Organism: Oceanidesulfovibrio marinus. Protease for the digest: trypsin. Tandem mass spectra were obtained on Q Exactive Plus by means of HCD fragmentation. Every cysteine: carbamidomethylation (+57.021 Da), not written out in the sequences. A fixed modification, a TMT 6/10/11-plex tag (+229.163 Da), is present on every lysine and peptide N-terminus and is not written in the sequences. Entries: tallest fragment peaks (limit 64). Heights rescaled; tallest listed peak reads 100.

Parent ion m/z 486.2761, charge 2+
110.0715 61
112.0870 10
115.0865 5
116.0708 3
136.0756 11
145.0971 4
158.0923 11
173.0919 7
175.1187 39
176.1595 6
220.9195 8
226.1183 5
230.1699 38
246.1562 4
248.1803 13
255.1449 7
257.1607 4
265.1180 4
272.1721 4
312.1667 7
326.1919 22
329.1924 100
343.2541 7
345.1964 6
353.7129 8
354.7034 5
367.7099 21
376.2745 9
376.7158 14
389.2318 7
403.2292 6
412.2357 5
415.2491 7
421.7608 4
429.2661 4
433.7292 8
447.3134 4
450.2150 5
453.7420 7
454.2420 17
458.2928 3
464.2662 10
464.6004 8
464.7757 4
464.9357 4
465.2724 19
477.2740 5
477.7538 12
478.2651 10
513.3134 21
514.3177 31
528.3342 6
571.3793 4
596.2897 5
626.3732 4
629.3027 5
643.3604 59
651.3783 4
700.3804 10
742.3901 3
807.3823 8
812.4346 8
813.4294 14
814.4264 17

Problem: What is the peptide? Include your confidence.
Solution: LGQDGPR 95%

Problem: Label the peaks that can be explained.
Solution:
329.19: y3
643.36: b4
175.12: y1
230.17: cleaved tag
158.09: y1-NH3
112.09: R-NH3 immonium
700.38: b5
255.14: y2-NH3
343.25: b1
312.17: y3-NH3
528.33: b3
629.30: y6
477.27: p-H2O++
272.17: y2

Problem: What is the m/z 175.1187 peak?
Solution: At m/z 175.1187: y1, corresponding to the last residue (R), charge 1+.